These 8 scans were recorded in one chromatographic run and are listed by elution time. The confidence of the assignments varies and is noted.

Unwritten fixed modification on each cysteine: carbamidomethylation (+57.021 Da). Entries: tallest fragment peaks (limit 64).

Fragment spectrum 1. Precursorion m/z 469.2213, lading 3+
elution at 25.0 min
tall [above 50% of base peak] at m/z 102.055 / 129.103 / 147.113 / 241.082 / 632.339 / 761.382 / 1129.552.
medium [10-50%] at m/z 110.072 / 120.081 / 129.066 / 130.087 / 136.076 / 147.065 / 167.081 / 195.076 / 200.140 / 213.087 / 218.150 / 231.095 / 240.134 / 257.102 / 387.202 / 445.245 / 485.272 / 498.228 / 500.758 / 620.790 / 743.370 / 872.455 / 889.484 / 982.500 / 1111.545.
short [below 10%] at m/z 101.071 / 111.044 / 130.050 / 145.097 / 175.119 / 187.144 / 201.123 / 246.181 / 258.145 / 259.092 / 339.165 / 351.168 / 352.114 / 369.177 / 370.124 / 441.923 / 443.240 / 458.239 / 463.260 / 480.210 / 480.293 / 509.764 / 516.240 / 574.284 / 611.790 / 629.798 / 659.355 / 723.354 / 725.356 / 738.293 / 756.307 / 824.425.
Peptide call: EEEEKEFD(-18.01)GLAK
Confidence in the match: good
Protein's organism: Sordaria macrospora
Ion assignments: 129.103 (y1-H2O); 632.339 (y6); 147.113 (y1); 241.082 (b2-H2O); 102.055 (a1); 1129.552 (y10-H2O); 761.382 (y7); 485.272 (y5); 120.081 (Imm-F); 130.087 (y1-NH3); 240.134 (internal-EK-H2O); 743.370 (y7-H2O); 218.150 (y2); 500.758 (y9-H2O 2+); 445.245 (y8 2+); 872.455 (y8-NH3); 231.095 (a2); 889.484 (y8); 200.140 (y2-H2O); 756.307 (b6-H2O); 259.092 (b2); 370.124 (b3-H2O); 629.798 (y11-H2O 2+); 509.764 (y9 2+); 258.145 (internal-EK); 201.123 (y2-NH3); 574.284 (y10 2+); 339.165 (internal-D(-18.01)GLA)

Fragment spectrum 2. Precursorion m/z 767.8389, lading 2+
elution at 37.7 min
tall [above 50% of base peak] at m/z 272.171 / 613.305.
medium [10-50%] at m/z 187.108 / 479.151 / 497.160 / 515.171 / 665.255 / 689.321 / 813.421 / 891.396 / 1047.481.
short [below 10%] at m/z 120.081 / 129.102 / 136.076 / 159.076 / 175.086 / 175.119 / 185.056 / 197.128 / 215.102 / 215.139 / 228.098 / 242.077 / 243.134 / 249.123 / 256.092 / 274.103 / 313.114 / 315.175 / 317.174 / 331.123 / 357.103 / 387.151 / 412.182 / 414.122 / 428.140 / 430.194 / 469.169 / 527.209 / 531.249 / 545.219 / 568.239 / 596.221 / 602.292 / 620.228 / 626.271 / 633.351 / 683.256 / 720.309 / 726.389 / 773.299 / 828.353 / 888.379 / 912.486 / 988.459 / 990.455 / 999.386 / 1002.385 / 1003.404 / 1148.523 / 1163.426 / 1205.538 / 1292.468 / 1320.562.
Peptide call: DVDGTGVW(+15.99)SAGSDPR
Confidence in the match: good
Protein's organism: Sordaria macrospora
Ion assignments: 272.171 (y2); 891.396 (y8); 187.108 (a2); 1047.481 (y10); 689.321 (y7); 175.119 (y1); 215.102 (b2); 531.249 (y5); 527.209 (b6-H2O); 990.455 (y9); 1205.538 (y12); 256.092 (internal-DGT-H2O); 626.271 (b7-H2O); 545.219 (b6); 602.292 (y6); 1148.523 (y11); 159.076 (internal-GT); 1320.562 (y13); 274.103 (internal-DGT); 828.353 (b8-H2O); 331.123 (internal-DGTG); 387.151 (b4)

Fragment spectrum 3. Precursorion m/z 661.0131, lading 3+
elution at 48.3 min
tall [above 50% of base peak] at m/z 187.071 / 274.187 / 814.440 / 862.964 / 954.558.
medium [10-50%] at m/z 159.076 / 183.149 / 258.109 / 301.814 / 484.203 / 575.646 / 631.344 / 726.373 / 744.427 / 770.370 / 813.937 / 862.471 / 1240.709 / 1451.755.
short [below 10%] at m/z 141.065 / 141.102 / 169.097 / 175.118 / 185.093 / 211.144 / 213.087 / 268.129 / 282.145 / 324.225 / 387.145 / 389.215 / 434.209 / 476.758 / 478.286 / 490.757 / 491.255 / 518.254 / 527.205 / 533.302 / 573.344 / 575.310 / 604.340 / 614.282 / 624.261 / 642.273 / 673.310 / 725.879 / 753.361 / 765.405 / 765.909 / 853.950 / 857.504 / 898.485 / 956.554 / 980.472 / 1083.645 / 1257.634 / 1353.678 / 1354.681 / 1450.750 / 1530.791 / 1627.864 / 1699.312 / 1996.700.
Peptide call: DAAPPSSN(+0.98)GTKPILIEDVR
Confidence in the match: good
Protein's organism: Sordaria macrospora
Ion assignments: 274.187 (y2); 187.071 (b2); 954.558 (y8); 159.076 (a2); 744.427 (y6); 862.471 (y16 2+); 631.344 (y5); 813.937 (y15 2+); 258.109 (b3); 484.203 (internal-PPSSN(+0.98)); 1240.709 (y11); 183.149 (internal-PI-CO); 518.254 (y4); 853.950 (y16-NH3 2+); 211.144 (internal-PI); 575.310 (y16 3+); 141.102 (internal-AP-CO); 857.504 (y7); 389.215 (y3); 169.097 (internal-AP); 175.118 (y1); 324.225 (internal-PIL); 434.209 (b5-H2O); 185.093 (internal-PS); 282.145 (internal-PPS); 765.405 (y14 2+)

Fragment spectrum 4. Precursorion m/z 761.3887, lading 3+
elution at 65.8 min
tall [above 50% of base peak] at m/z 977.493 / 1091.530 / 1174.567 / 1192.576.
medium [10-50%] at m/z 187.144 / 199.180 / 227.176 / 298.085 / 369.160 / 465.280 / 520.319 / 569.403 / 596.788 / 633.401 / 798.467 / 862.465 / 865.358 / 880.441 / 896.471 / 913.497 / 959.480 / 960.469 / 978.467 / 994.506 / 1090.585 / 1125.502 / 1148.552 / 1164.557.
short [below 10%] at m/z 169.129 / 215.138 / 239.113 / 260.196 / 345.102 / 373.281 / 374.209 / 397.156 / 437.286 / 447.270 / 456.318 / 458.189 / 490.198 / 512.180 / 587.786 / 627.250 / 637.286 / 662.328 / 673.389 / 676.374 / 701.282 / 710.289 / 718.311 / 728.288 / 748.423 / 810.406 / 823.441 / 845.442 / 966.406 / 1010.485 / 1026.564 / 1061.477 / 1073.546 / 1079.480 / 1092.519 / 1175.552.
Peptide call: IITHPNFNGN(-17.03)TLDNDIM(+15.99)LIK
Confidence in the match: fair
Could also be: IITHPNFN(-17.03)GNTLDNDIM(+15.99)LIK, speculative
Too few site-determining ions to place the modification firmly.
Ion assignments, taking the likeliest candidate: 977.493 (y8); 1192.576 (b11); 1174.567 (b11-H2O); 1091.530 (b10); 913.497 (y8-CH4SO); 199.180 (a2); 862.465 (y7); 960.469 (y8-NH3); 1090.585 (y9); 633.401 (y5); 520.319 (y4); 227.176 (b2); 465.280 (b4); 596.788 (b11 2+); 798.467 (y7-CH4SO); 959.480 (y8-H2O); 994.506 (b9); 187.144 (y3 2+); 569.403 (y5-CH4SO); 456.318 (y4-CH4SO); 748.423 (y6); 373.281 (y3); 676.374 (b6); 260.196 (y2); 1073.546 (y9-NH3); 587.786 (b11-H2O 2+); 437.286 (a4); 627.250 (internal-PNFNGN(-17.03)); 239.113 (internal-TH); 215.138 (internal-IT); 447.270 (b4-H2O); 345.102 (internal-DND); 845.442 (y7-NH3); 823.441 (b7); 1175.552 (b11-NH3); 458.189 (internal-LDND); 490.198 (internal-NDIM(+15.99)); 374.209 (internal-IM(+15.99)L)

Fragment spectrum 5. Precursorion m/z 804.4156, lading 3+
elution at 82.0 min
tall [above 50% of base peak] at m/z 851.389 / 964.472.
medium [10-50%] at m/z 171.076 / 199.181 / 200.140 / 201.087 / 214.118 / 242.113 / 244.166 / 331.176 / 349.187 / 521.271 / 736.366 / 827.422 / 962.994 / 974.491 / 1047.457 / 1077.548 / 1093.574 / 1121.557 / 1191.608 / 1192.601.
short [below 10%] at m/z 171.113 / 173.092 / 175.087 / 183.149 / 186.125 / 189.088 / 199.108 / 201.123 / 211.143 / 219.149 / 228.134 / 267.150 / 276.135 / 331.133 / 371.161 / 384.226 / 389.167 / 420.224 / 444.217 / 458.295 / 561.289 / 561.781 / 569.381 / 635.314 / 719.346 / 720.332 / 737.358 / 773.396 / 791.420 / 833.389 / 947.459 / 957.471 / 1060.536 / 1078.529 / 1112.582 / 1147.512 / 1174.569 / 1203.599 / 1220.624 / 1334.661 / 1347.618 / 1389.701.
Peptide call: TPGKLTNDFFVNLLDTNTAW(+15.99)K
Confidence in the match: fair
Ion assignments: 964.472 (y8); 851.389 (y7); 1121.557 (b10); 736.366 (y6); 974.491 (b9); 1191.608 (y10); 1077.548 (y9); 349.187 (y2); 331.176 (y2-H2O); 521.271 (y4); 214.118 (internal-VN); 827.422 (b8); 1174.569 (y10-NH3); 957.471 (b9-NH3); 228.134 (a3); 1334.661 (b12); 719.346 (y6-NH3); 833.389 (y7-H2O); 199.108 (b2); 1220.624 (b11); 173.092 (internal-TA); 1203.599 (b11-NH3); 420.224 (y3); 1060.536 (y9-NH3); 171.113 (a2); 947.459 (y8-NH3); 635.314 (y5); 186.125 (internal-GK); 561.289 (b10 2+); 384.226 (b4)

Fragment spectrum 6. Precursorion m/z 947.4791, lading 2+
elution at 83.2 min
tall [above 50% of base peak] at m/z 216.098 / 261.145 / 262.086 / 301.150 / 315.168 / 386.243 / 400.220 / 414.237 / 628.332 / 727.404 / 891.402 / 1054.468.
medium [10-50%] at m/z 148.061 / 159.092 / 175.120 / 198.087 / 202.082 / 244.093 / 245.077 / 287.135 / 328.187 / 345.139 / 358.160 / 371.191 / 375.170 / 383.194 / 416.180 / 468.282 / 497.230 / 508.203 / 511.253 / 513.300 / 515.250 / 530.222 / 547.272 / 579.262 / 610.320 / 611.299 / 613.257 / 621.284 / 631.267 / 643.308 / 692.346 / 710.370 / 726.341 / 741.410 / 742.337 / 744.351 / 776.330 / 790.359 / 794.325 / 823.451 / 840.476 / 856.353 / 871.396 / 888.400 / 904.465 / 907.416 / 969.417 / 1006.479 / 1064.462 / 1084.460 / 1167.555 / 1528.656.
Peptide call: LSNVVDVLYTNQ(+0.98)ASQLE
Confidence in the match: fair
Could also be: LSNVVDVLYTN(+0.98)QASQLE, speculative
Too few site-determining ions to place the modification firmly.
Protein's organism: Sordaria macrospora
Ion assignments, taking the likeliest candidate: 216.098 (internal-TN); 261.145 (y2); 891.402 (y8); 414.237 (b4); 727.404 (b7); 1054.468 (y9); 315.168 (b3); 628.332 (b6); 400.220 (internal-SNVV); 301.150 (internal-SNV); 386.243 (a4); 513.300 (b5); 611.299 (b6-NH3); 840.476 (b8); 148.061 (y1); 610.320 (b6-H2O); 710.370 (b7-NH3); 287.135 (internal-ASQ); 790.359 (y7); 345.139 (internal-TNQ(+0.98)); 244.093 (internal-NQ(+0.98)); 371.191 (y3-H2O); 328.187 (internal-DVL); 198.087 (internal-TN-H2O); 508.203 (internal-YTNQ(+0.98)); 416.180 (internal-TNQ(+0.98)A); 823.451 (b8-NH3); 547.272 (y5); 202.082 (internal-SN); 1167.555 (y10)

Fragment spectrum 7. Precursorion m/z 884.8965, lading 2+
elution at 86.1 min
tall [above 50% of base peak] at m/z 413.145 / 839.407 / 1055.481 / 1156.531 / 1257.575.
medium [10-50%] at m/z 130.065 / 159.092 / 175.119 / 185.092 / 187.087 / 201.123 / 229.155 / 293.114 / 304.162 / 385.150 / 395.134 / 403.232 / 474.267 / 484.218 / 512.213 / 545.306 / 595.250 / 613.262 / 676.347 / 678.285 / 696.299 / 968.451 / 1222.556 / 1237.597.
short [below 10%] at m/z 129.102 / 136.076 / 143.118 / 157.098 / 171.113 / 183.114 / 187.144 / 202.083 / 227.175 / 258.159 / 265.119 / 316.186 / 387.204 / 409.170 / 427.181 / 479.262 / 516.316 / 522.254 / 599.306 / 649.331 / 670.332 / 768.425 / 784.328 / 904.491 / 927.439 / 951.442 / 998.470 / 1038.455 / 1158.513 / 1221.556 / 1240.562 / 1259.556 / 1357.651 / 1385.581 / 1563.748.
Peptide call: (-18.01)-EDWVTTSEYMAAVER
Confidence in the match: fair
Ion assignments: 1257.575 (y11); 1055.481 (y9); 413.145 (b3); 1156.531 (y10); 839.407 (y7); 159.092 (Imm-W); 613.262 (b5); 968.451 (y8); 676.347 (y6); 484.218 (a4); 512.213 (b4); 385.150 (a3); 474.267 (y4); 696.299 (b6-H2O); 175.119 (y1); 595.250 (b5-H2O); 545.306 (y5); 395.134 (b3-H2O); 403.232 (y3); 304.162 (y2); 201.123 (internal-VT); 293.114 (internal-EY); 143.118 (internal-AV-CO); 136.076 (Imm-Y); 1240.562 (y11-NH3); 265.119 (internal-EY-CO); 171.113 (internal-AV); 387.204 (internal-WVT); 1038.455 (y9-NH3); 183.114 (internal-VT-H2O)

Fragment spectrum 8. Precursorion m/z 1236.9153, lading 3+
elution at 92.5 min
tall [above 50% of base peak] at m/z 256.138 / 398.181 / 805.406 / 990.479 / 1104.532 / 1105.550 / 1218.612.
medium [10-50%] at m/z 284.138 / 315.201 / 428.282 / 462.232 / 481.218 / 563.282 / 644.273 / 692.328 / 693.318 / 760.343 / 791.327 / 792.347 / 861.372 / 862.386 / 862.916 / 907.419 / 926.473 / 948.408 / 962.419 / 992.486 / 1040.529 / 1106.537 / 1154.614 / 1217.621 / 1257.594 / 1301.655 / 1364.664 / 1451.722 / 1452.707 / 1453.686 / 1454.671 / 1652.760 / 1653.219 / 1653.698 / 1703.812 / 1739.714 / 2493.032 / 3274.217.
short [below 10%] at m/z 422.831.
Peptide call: EIYPWNTYEPDRFSEESLSFLNGQLETM(+15.99)APK as its M+1 isotope
Confidence in the match: good
Protein's organism: Sordaria macrospora
Ion assignments: 990.479 (y9); 1104.532 (y10); 805.406 (y7); 398.181 (internal-PWN); 1040.529 (y10-CH4SO); 1217.621 (y11); 563.282 (y5); 1364.664 (y12); 315.201 (y3); 692.328 (y6); 791.327 (internal-PWNTYE); 1451.722 (y13); 462.232 (y4)

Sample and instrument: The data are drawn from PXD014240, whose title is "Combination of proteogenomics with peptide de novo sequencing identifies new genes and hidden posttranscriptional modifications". The sample was taken from Sordaria macrospora. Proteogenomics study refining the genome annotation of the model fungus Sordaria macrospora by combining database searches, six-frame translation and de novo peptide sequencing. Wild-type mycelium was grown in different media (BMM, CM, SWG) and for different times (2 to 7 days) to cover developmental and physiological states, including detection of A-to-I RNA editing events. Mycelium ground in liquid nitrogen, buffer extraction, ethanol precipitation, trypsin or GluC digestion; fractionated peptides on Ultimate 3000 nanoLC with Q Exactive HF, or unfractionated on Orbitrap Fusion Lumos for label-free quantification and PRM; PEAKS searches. Sample details: strain: R19027 (wild type); genotype: wild type; genome: PRJNA391581; material: mycelium; time: 7 days; medium: BMM liquid medium; method: trypsin digestion, pH 8. Protease: trypsin.